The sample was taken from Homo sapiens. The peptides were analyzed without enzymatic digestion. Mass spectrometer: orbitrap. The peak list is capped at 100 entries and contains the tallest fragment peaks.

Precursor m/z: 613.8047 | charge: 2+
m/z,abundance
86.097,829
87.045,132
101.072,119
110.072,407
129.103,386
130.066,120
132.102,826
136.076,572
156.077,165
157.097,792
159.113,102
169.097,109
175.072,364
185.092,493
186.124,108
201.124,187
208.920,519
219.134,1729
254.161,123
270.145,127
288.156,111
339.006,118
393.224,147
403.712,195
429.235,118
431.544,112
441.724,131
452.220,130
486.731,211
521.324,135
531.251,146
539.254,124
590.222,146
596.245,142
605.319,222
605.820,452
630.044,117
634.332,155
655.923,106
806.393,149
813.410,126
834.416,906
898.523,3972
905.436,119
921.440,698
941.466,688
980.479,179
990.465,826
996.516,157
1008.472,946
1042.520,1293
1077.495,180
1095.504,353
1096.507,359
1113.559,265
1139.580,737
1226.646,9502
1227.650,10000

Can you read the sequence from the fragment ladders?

Precursor: m/z 613.8047; charge: 2+; neutral mass: 1225.595 Da.

Stepping through the y ions from the C-terminus, beginning from water plus a proton (19.018):
y1 132.102: +113.084 = L/I
y2 219.134: +87.032 = S
y? 813.410: +594.276 = a stretch of undetermined residues
y? 941.466: +128.056 = Q
y? 1042.520: +101.054 = T
y? 1139.580: +97.060 = P
Going from the last y ion to the whole peptide (MH+): 87.02 = S

Stepping through the b ions from the N-terminus, beginning from a proton (1.007):
b2 185.092: +184.085 = tentatively P + S, order unknown
b? 834.416: +649.324 = a stretch of undetermined residues
b? 921.440: +87.024 = S
b? 1008.472: +87.032 = S
b? 1095.504: +87.032 = S
How far from the last b ion to MH+ minus water? 113.09 = L/I

The complement of y 813.410 lies 420.22 from b 834.416: a stretch of undetermined residues

Combined: SPTQ[420.22]SSSL. These steps give only the mass of each gap. L is written for L/I.

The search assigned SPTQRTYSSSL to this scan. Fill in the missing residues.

RTY weighs 420.212, for the gap of 420.22.
Total: 1225.594 Da calculated, 1225.595 Da from the precursor.

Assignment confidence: 99%
Explained peaks: 219.13 = y2 | 1042.52 = y9 | 1008.47 = b9 | 834.42 = b7 | 86.10 = imm L/I | 990.47 = b9-H2O | 132.10 = y1 | 157.10 = a2 | 1139.58 = y10 | 921.44 = b8 | 941.47 = y8 | 136.08 = imm Y | 185.09 = b2 | 1096.51 = b10 13C | 1095.50 = b10 | 201.12 = y2-H2O | 1077.50 = b10-H2O | 980.48 = a9 | 452.22 = b8-H2O 2+ | 813.41 = y7 | 539.25 = b10-H2O 2+ | 101.07 = imm Q | 288.16 = y3-H2O